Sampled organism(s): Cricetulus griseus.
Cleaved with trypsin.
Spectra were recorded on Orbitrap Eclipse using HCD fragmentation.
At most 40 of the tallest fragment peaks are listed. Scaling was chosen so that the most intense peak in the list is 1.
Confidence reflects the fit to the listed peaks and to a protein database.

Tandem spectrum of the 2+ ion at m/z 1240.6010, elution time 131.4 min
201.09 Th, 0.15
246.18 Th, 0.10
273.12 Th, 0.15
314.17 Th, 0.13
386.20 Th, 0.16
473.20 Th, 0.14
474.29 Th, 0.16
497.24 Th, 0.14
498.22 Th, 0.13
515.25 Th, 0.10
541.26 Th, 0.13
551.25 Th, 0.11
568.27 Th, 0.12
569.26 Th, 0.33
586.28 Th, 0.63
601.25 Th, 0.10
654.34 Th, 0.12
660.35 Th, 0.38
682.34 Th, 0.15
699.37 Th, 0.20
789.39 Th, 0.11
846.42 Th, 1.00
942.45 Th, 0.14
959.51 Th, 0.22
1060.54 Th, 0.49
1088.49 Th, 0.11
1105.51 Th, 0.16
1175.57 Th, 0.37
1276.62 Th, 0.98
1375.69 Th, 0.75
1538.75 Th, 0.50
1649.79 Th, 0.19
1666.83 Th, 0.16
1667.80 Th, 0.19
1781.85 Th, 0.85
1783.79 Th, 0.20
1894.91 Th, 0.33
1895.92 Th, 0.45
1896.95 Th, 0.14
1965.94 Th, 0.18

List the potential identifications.
AEISNAIDQYVTDTIGEGEDLVK (0.99)

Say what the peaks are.
b2	201.09
y2	246.18
int(SNA)	273.12
b3	314.17
int(ISNA)	386.20
y4	474.29
b5-H2O	497.24
b5-NH3	498.22
b5	515.25
b6-H2O	568.27
b6-NH3	569.26
b6	586.28
y6	660.35
b7-NH3	682.34
b7	699.37
y7	789.39
y8	846.42
b9	942.45
y9	959.51
y10	1060.54
b10-NH3	1088.49
b10	1105.51
y11	1175.57
y12	1276.62
y13	1375.69
y14	1538.75
y15-NH3	1649.79
y15	1666.83
y16	1781.85
y17	1894.91
y17 isotope	1895.92
y18	1965.94

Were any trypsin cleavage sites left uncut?
No missed sites.